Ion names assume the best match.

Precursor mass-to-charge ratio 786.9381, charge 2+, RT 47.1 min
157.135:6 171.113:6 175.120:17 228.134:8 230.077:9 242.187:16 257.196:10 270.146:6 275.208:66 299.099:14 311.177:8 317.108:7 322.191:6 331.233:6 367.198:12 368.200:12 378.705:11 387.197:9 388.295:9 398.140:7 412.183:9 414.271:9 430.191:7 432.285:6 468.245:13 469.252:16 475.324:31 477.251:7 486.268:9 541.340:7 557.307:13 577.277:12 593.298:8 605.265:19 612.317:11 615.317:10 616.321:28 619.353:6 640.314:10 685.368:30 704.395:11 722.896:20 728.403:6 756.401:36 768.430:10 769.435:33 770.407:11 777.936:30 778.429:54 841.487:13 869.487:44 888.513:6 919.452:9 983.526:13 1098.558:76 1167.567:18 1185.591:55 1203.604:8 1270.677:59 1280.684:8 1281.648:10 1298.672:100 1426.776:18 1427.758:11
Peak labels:
  275.208 y2
  388.295 y3
  475.324 y4
  704.395 y6
  888.513 y8
  387.197 b3
  486.268 b4
  557.307 b5
  685.368 b6
  756.401 b7
  378.705 b7^2
  869.487 b8
  983.526 b9
  1098.558 b10
  1185.591 b11
  593.298 b11^2
  1298.672 b12
  1426.776 b13
  257.196 y2-18
  1167.567 b11-18
  1281.648 b12-17
  728.403 a7
  841.487 a8
  1270.677 a12
  777.936 prec-18^2
  778.429 prec-17^2
  171.113 VA internal
  228.134 IN internal
  230.077 ND internal
  242.187 LK internal
  299.099 NDS-18 internal
  317.108 NDS internal
  430.191 INDS internal
Interpretation: RTEVAQAINDSLKK
Assignment confidence: confident
Modified residues: none | Chemical formula: C66H117N21O23 | Matched intensity: 70% | Bond coverage: 11 of 13 | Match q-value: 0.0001 | Species: Bombyx mori | Observed mass: 1571.862 Da | Residues whose order the peaks leave open: R1-E3

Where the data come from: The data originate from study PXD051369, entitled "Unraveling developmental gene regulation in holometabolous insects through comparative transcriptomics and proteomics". Organism: Bombyx mori. Sample conditions: material: whole animal; time: egg, freshly laid (white); stage: egg. Digestion: trypsin. Acquisition details: instrument Orbitrap Exploris 480, fragmentation HCD.